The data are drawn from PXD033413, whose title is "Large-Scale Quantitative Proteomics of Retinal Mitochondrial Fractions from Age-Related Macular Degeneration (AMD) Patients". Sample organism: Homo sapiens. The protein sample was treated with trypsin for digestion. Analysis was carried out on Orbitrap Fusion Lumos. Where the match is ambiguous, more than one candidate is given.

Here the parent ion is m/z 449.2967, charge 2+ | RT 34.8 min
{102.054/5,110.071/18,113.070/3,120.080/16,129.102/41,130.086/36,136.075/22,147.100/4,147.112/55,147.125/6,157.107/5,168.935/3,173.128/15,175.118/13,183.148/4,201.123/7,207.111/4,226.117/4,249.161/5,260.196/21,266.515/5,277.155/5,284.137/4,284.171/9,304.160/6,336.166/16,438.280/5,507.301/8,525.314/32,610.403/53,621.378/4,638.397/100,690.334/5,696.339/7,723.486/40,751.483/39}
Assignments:
147.112	y1
260.196	y2
438.280	b4
525.314	b5
638.397	b6
751.483	b7
129.102	y1-H2O
130.086	y1-NH3
507.301	b5-H2O
610.403	a6
723.486	a7
173.128	internal SI-CO
201.123	internal SI
Best match: RPLASIIK
Conf.: 0.99
Mods: none
Theoretical neutral mass: 896.5807 Da
Precursor error: -2.1 ppm
Intensity explained: 72%
Cleavages seen: 4 of 7
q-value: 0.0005
From protein: Engulfment and cell motility protein 2 (ELMO2, Q96JJ3)
Species: Homo sapiens
Measured neutral mass: 896.579 Da